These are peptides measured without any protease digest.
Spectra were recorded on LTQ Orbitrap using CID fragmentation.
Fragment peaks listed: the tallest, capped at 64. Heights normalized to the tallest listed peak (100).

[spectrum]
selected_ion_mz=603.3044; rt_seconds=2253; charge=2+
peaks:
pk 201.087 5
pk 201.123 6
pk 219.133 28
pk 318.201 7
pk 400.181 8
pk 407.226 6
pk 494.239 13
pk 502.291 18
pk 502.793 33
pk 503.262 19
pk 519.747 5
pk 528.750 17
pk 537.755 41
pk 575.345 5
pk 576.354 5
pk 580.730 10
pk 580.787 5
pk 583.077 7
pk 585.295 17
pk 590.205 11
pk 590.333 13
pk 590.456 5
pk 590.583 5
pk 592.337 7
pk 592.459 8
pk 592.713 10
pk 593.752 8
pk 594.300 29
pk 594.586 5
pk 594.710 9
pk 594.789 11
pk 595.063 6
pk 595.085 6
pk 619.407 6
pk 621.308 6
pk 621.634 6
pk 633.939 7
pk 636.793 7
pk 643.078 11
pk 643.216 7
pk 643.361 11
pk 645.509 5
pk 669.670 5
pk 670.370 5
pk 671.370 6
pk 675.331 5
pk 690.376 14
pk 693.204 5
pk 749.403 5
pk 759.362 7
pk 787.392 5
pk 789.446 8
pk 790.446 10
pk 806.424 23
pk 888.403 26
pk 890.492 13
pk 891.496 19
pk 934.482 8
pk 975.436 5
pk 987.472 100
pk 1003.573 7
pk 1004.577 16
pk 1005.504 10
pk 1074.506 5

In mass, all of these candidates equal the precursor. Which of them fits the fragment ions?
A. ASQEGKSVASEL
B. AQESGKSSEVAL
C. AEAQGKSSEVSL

C, namely AEAQGKSSEVSL.

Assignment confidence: 0.99
Peak annotations: 987.47 -> b10, 537.76 -> b11²⁺, 594.30 -> prec-H2O²⁺, 219.13 -> y2, 888.40 -> b9, 806.42 -> y8, 503.26 -> y10²⁺, 585.30 -> b6, 528.75 -> b11-H2O²⁺, 494.24 -> b10²⁺, 594.79 -> prec-NH3²⁺, 934.48 -> y9, 400.18 -> b4, 759.36 -> b8, 318.20 -> y3, 201.12 -> y2-H2O, 621.31 -> y6, 749.40 -> y7, 201.09 -> b2, 1074.51 -> b11
Apparently also in the isolation window: TVITVDTKAAGK, charge 2, m/z 602.35; its peaks: 575.35 -> y6, 690.38 -> y7, 789.45 -> y8, 890.49 -> y9, 1003.57 -> y10